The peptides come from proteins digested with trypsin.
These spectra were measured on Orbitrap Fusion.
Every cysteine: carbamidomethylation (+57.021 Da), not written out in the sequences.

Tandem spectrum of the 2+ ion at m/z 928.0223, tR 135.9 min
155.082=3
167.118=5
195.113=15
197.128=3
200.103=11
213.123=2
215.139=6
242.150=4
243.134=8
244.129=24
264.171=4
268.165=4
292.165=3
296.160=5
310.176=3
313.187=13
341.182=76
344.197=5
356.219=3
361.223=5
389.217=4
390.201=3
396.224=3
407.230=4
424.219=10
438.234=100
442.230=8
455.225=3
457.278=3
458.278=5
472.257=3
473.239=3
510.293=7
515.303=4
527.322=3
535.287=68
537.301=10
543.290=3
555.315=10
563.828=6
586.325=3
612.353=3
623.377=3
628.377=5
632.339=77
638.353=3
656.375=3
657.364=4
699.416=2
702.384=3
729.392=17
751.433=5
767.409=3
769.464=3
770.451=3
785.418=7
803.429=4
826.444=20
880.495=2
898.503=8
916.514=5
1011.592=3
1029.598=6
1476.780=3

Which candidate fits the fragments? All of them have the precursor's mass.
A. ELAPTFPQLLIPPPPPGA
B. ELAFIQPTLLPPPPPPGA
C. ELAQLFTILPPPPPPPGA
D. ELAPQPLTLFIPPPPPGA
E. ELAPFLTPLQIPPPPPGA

C

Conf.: 99%
Fragment matches: 438.234 (y_5) | 632.339 (y_7) | 341.182 (y_4) | 535.287 (y_6) | 244.129 (y_3) | 826.444 (y_9) | 729.392 (y_8) | 195.113 (int PP) | 313.187 (int LAQ) | 200.103 (int AQ) | 537.301 (b_5-18) | 555.315 (b_5) | 424.219 (b_4-18) | 898.503 (b_8-18) | 243.134 (b_2) | 442.230 (b_4) | 785.418 (b_7-18) | 1029.598 (b_9) | 215.139 (a_2) | 296.160 (b_3-18) | 167.118 (int PP-28) | 916.514 (b_8) | 242.150 (int QL) | 389.217 (int QLF) | 803.429 (b_7) | 1011.592 (b_9-18) | 155.082 (int PG) | 702.384 (b_6) | 543.290 (int PPPPPG) | 292.165 (int PPP) | 527.322 (a_5)